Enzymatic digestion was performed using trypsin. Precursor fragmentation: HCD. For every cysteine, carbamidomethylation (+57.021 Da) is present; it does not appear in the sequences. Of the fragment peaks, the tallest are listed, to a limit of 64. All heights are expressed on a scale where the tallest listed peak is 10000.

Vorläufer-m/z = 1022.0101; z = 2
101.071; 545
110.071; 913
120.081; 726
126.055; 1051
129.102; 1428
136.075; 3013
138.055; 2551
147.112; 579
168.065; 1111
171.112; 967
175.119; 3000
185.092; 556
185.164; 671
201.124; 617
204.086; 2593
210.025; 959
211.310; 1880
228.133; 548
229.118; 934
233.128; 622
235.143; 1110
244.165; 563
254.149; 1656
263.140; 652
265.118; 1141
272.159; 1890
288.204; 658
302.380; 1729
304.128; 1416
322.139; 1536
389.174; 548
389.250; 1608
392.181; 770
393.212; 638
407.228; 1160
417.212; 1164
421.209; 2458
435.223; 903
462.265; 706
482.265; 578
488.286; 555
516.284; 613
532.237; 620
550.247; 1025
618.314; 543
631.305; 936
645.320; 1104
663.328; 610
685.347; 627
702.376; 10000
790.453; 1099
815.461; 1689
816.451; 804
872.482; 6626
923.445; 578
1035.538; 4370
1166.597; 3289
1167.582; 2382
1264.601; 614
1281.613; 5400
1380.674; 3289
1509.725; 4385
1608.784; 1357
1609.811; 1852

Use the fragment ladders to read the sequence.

A neutral mass of 2042.006 Da follows from the precursor at m/z 1022.0101 with charge 2+.

The y ladder begins at 19.018 (water plus a proton) and is read from the C-terminus:
y1 175.119: +156.101 = R
y2 288.204: +113.085 = L/I
y3 389.250: +101.046 = T
y? 702.376: +313.126 = residues not identified by this step
y? 815.461: +113.085 = L/I
y? 872.482: +57.021 = G
y? 1035.538: +163.056 = Y
y? 1166.597: +131.059 = M
y? 1281.613: +115.016 = D
y? 1380.674: +99.061 = V
y? 1509.725: +129.051 = E
y? 1608.784: +99.059 = V
Final y -> MH+: 434.23 = residues not identified by this step

b ions, from the N-terminus, starting at a proton (1.007):
b2 171.112: +170.105 = a gap (could be A + V, or G + L/I, in either order)
b3 272.159: +101.047 = T
b4 435.223: +163.064 = Y
b6 663.328: +228.105 = a gap (could be D + L/I, or E + V, or M + P, or N + N, in either order)

The steps fix <gap 170.105>TYVEVDMYGL<gap 313.126>TLR, where a mass stands for residues that they leave open. Any L could be I.

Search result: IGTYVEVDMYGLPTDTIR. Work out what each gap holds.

170.105 Da is IG, whose residues add up to 170.106.
313.126 Da is PTD, whose residues add up to 313.127.
Peptide mass: 2042.003 Da (calculated).

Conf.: firm, 99%
Fragment annotation:
136.08 imm(Y)
171.11 b2
175.12 y1
201.12 int(VE-CO)
229.12 int(VE)
235.14 int(YV-CO)
244.17 a3
254.15 b3-H2O
263.14 int(YV)
265.12 int(TY)
272.16 b3
288.20 y2
304.13 int(GTY-H2O)
322.14 int(GTY)
389.25 y3
392.18 int(YVE)
407.23 a4
417.21 b4-H2O
421.21 int(GTYV)
435.22 b4
516.28 b5-H2O
645.32 b6-H2O
663.33 b6
685.35 y6-NH3
702.38 y6
815.46 y7
816.45 y7+i
872.48 y8
1035.54 y9
1166.60 y10
1167.58 y10+i
1264.60 y11-NH3
1281.61 y11
1380.67 y12
1509.73 y13
1608.78 y14
1609.81 y14+i